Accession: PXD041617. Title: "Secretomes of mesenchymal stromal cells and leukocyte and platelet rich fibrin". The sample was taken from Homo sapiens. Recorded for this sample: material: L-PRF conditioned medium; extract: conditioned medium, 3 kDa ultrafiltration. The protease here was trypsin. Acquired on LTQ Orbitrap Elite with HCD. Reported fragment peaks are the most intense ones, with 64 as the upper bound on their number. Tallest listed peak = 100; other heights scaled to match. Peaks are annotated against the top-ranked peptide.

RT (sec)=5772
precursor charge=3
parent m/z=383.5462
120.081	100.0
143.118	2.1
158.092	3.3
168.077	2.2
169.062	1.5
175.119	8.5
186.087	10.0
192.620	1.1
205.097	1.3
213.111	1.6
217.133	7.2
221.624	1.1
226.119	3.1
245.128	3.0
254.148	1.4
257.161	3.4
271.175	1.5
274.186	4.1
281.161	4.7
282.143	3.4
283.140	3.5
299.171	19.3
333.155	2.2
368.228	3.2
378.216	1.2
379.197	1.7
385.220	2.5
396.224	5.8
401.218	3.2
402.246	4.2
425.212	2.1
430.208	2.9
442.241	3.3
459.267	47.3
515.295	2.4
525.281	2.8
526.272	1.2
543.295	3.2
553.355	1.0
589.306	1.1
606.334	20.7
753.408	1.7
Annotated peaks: y1 +R = 175.119; y2 +V = 274.186; y3 +Q = 402.246; y4 +G = 459.267; y5 +F = 606.334; y6 +F = 753.408; b2 +QG = 186.087; b3 +I = 299.171; b4 +P = 396.224; b5 +F = 543.295; y2-NH3 = 257.161; y3-NH3 = 385.220; y4-NH3 = 442.241; y4-NH3²⁺ = 221.624; y5-NH3 = 589.306; b2-H2O = 168.077; b2-NH3 = 169.062; b3-H2O = 281.161; b3-NH3 = 282.143; b4-H2O = 378.216; b4-NH3 = 379.197; b5-H2O = 525.281; b5-NH3 = 526.272; a2 = 158.092; a3 = 271.175; a4 = 368.228; a5 = 515.295; int(FG) = 205.097; int(PF-CO) = 217.133; int(PF) = 245.128; int(FGQ) = 333.155; F immonium = 120.081
Putative peptide: QGIPFFGQVR - 99%
Modifications: none | Precursor mass error: +2.6 ppm | Backbone bonds with an ion: 8 of 9 | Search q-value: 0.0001 | Residues the ladder does not order: Q1-G2